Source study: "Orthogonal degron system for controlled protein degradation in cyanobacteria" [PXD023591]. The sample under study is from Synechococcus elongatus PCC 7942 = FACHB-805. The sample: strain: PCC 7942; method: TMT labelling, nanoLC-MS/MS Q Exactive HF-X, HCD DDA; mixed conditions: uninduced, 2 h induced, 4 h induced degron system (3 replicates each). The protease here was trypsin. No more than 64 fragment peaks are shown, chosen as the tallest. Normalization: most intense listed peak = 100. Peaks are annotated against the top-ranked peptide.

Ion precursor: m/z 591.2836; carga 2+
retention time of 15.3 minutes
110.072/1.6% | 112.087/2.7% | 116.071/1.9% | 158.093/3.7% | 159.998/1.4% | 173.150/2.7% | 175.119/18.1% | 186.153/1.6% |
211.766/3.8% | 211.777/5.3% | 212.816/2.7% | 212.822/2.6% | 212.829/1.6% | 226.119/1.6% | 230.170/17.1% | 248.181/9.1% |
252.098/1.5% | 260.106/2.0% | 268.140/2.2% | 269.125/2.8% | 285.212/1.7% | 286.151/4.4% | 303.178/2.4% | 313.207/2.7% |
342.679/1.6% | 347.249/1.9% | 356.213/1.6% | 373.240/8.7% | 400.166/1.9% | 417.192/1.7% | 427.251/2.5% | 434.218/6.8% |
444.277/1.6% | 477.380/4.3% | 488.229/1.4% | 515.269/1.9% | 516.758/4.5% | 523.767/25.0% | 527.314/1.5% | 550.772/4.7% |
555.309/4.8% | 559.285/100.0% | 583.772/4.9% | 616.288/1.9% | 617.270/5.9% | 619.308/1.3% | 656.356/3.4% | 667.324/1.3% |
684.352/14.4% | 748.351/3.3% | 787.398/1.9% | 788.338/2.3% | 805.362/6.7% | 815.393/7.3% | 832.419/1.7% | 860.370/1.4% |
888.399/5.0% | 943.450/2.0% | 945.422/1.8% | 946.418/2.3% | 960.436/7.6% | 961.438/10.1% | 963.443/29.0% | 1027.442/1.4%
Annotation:
112.087 imm. R-NH3
158.093 y1-NH3
175.119 y1
230.170 whole tag
286.151 y2-NH3
303.178 y2
417.192 y3-NH3
427.251 b2-CH4SO
434.218 y3
555.309 b3-CH4SO
559.285 precursor-CH4SO++
619.308 b3
684.352 b4-CH4SO
748.351 b4
788.338 y6-NH3
805.362 y6
815.393 b5-CH4SO
943.450 b6-CH4SO
Sequence: [TMT6plex]-M[Oxidation]NQEMQR 0.90
Intensity explained: 52% | Cleavages seen: 5 of 6 | Organism: Synechococcus elongatus